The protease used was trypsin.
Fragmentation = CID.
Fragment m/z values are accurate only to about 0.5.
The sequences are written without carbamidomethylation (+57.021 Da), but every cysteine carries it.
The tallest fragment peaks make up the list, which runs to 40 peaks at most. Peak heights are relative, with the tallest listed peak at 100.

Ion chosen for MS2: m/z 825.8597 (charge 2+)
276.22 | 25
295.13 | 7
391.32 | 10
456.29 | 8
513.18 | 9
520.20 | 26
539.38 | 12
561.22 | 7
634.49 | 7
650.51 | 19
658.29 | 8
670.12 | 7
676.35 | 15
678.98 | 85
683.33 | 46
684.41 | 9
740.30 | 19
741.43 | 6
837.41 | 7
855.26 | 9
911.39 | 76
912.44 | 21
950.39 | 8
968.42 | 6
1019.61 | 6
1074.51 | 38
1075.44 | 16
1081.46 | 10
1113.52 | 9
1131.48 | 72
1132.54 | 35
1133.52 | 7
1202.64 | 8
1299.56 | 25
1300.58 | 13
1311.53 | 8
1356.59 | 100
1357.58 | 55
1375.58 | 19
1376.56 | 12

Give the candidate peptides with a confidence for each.
FM[+15.9949]GPAGYDLYEDTR (prob. 99%)

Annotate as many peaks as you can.
y2+ 276.22; b2+ 295.13; y3+ 391.32; y7++ 456.29; y4+ or b5+ 520.20; y11++ 650.51; y12++ 678.98; y5+ 683.33; y5+ 13C 684.41; b7+ 740.30; b7+ 13C 741.43; b8-H2O+ 837.41; b8+ 855.26; y7+ 911.39; y7+ 13C 912.44; b9-H2O+ 950.39; b9+ 968.42; y8+ 1074.51; y8+ 13C 1075.44; y9-H2O+ or b10-H2O+ 1113.52; y9+ 1131.48; y9+ 13C 1132.54; y10+ 1202.64; y11+ 1299.56; y11+ 13C 1300.58; y12+ 1356.59; y12+ 13C 1357.58; b12+ 1375.58; b12+ 13C 1376.56

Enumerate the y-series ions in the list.
y2, y3, y5, y7, y8, y9, y10, y11 and y12.

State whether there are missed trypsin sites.
None were missed.